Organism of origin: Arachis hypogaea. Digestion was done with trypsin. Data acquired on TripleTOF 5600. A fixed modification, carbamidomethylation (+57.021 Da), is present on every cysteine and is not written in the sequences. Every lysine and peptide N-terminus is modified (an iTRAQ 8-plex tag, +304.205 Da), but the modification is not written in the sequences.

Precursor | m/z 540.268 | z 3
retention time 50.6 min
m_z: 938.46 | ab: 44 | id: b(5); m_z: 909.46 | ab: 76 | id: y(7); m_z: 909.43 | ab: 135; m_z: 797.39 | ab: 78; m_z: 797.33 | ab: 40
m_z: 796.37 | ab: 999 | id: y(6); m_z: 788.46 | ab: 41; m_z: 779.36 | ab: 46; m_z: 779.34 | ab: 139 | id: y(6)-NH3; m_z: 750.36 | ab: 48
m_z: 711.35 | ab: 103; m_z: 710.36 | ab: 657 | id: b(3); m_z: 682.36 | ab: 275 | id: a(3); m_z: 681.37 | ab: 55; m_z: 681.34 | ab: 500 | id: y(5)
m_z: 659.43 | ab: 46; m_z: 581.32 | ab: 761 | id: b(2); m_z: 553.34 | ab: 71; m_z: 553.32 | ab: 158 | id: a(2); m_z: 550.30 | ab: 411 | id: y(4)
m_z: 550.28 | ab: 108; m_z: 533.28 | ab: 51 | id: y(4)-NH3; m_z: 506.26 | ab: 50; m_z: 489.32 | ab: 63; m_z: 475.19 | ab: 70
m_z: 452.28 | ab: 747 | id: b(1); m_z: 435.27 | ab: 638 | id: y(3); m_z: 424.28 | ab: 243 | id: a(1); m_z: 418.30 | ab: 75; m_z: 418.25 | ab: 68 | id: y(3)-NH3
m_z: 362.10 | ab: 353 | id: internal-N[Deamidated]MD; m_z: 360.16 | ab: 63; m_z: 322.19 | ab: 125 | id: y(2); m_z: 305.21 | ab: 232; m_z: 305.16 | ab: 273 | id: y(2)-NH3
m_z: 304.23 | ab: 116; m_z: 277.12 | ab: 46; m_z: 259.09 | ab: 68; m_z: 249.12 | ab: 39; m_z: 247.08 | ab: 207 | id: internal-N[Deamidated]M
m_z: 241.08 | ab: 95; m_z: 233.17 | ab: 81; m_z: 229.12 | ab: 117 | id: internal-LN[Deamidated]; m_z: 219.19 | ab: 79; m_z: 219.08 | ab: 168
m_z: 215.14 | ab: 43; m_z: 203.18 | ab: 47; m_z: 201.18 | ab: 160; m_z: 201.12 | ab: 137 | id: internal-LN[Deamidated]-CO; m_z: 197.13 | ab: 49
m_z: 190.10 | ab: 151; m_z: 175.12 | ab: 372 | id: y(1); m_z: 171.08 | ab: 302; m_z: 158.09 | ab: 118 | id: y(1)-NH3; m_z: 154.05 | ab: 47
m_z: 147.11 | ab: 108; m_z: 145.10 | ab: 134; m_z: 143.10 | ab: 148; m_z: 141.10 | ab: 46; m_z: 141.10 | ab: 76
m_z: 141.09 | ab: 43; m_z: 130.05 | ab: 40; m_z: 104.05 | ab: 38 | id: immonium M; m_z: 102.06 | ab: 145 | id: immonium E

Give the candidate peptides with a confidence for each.
FEELN[Deamidated]MDLFR (confidence 99%)

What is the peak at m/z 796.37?
The ion y(6) gives the peak at m/z 796.37; it corresponds to the last 6 residues (NMDLFR), charge 1+.

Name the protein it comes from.
Heat shock cognate 70 kDa protein (Ahy_B09g095166, A0A444XD91), residues 912 to 921; number of other genes with the same peptide: 18.

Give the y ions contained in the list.
y1, y2, y3, y4, y5, y6 and y7.